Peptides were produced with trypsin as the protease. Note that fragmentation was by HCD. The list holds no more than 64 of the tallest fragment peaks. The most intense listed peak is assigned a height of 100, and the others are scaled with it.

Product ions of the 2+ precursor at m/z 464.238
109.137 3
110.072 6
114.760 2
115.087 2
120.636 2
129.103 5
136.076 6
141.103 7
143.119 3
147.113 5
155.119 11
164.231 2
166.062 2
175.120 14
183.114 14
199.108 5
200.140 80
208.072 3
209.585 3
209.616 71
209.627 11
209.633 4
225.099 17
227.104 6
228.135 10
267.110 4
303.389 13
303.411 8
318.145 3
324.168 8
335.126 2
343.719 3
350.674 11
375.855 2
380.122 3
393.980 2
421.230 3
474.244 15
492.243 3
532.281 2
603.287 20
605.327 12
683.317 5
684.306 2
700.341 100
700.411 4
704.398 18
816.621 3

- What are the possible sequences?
  NIPENNAR
Assignment confidence: 0.95
Alternative assignments: -

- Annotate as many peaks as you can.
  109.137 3 unassigned
110.072 6 unassigned
114.760 2 unassigned
115.087 2 unassigned
120.636 2 unassigned
129.103 5 unassigned
136.076 6 unassigned
141.103 7 unassigned
143.119 3 unassigned
147.113 5 unassigned
155.119 11 unassigned
164.231 2 unassigned
166.062 2 unassigned
175.120 14 y1
183.114 14 unassigned
199.108 5 PE-CO internal
200.140 80 a2
208.072 3 unassigned
209.585 3 unassigned
209.616 71 unassigned
209.627 11 unassigned
209.633 4 unassigned
225.099 17 unassigned
227.104 6 PE internal
228.135 10 b2
267.110 4 unassigned
303.389 13 unassigned
303.411 8 unassigned
318.145 3 unassigned
324.168 8 unassigned
335.126 2 unassigned
343.719 3 unassigned
350.674 11 y6++
375.855 2 unassigned
380.122 3 unassigned
393.980 2 unassigned
421.230 3 unassigned
474.244 15 y4
492.243 3 unassigned
532.281 2 unassigned
603.287 20 y5
605.327 12 unassigned
683.317 5 y6-NH3
684.306 2 unassigned
700.341 100 y6
700.411 4 unassigned
704.398 18 unassigned
816.621 3 unassigned